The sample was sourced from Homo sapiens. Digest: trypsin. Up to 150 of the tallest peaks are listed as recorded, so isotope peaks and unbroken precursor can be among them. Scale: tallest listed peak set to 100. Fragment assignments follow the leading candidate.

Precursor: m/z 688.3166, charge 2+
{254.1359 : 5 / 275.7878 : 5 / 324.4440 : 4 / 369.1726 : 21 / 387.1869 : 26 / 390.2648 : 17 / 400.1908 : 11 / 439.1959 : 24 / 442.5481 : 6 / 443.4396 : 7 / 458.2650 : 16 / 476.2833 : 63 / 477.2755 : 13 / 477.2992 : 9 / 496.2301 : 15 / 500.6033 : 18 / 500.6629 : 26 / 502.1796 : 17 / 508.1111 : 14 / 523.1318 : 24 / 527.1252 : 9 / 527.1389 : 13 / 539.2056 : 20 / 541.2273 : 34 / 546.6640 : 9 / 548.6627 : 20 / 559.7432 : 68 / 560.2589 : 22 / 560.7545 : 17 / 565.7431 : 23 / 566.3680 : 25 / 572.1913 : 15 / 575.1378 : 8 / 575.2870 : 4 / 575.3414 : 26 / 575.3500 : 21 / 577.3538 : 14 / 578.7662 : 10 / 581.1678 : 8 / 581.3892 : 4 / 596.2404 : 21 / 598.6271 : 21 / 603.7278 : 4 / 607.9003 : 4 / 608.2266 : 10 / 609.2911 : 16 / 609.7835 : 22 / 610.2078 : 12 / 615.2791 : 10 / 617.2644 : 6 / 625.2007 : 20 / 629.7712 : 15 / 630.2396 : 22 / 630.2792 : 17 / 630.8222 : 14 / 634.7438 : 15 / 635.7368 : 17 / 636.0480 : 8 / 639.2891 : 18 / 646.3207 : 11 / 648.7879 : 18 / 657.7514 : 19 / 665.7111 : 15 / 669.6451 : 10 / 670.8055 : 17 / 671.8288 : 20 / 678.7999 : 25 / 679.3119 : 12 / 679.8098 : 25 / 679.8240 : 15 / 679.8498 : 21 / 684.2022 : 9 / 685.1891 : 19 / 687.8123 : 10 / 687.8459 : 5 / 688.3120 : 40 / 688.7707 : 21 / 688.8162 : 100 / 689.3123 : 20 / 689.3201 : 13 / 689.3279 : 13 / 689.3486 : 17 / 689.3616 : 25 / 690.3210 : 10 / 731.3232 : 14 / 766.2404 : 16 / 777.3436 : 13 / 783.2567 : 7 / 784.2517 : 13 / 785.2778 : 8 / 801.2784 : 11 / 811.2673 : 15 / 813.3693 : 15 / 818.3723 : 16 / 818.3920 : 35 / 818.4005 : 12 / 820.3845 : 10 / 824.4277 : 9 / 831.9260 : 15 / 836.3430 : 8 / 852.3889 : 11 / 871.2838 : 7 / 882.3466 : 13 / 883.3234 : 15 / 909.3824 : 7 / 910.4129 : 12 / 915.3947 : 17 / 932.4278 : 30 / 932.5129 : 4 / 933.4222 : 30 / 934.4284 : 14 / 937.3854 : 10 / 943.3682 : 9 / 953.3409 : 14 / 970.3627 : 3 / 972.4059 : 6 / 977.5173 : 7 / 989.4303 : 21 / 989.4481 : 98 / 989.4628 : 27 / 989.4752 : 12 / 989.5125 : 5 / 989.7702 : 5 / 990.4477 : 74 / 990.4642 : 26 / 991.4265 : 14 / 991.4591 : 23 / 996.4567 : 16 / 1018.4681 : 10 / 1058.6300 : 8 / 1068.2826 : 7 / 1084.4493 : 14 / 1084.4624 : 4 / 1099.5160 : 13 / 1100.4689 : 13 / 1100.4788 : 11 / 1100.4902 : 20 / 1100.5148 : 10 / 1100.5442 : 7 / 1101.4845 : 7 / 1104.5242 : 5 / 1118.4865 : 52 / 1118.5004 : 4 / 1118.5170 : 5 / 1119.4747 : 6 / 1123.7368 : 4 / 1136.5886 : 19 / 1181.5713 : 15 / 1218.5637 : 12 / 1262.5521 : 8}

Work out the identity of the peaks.
y8 989.4481, y9(2+) 559.7432, y4 476.2833, y9 1118.4865, precursor(2+) 688.3120, b6-NH3 541.2273, y7 932.4278, b4 387.1869, b4-H2O 369.1726, y5 575.3500, y7-NH3 915.3947, y10(2+) 609.2911, y6 818.3723, y4-H2O 458.2650, b8-NH3 883.3234, b8-H2O 882.3466, b10 1100.4689, b7-NH3 784.2517, precursor-H2O(2+) 679.3119, y9-H2O 1100.4788, b7 801.2784, b7-H2O 783.2567, y8-NH3 972.4059, b9-NH3 970.3627

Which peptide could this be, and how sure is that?
GTVEGNY[Phospho]VSLTR - 99%